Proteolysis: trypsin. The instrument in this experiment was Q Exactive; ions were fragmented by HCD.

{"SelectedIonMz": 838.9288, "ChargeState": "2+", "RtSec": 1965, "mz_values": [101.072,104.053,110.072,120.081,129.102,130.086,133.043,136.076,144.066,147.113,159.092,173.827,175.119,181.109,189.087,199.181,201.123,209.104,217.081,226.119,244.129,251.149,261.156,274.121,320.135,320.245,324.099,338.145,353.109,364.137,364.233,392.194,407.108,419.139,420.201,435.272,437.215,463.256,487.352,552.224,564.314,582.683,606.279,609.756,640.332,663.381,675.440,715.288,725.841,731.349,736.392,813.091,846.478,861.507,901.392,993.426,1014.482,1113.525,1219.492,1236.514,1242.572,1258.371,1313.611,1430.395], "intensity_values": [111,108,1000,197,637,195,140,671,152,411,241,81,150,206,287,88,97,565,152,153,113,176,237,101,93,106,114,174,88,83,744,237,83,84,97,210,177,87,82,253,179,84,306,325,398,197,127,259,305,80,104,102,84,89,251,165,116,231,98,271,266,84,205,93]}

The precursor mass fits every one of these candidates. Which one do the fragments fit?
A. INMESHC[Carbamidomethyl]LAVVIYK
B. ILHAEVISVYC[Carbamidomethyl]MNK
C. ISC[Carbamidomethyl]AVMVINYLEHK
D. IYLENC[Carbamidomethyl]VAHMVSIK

Answer: B

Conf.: 0.99
Fragment annotation: Imm-M (104.053) | Imm-H (110.072) | y1-H2O (129.102) | y1-NH3 (130.086) | Imm-C(cam) (133.043) | Imm-Y (136.076) | y1 (147.113) | internal HA-CO (181.109) | a2 (199.181) | internal IS (201.123) | internal HA (209.104) | y2-NH3 (244.129) | internal LH (251.149) | y2 (261.156) | internal HAE-H2O (320.135) | internal YC[Carbamidomethyl] (324.099) | internal HAE (338.145) | b3 (364.233) | y3 (392.194) | b4 (435.272) | internal HAEV (437.215) | internal ISVY (463.256) | y4 (552.224) | b5 (564.314) | b6 (663.381) | y5 (715.288) | y12^2+ (725.841) | y7 (901.392) | y8 (1014.482) | y9 (1113.525) | y10 (1242.572) | y11 (1313.611)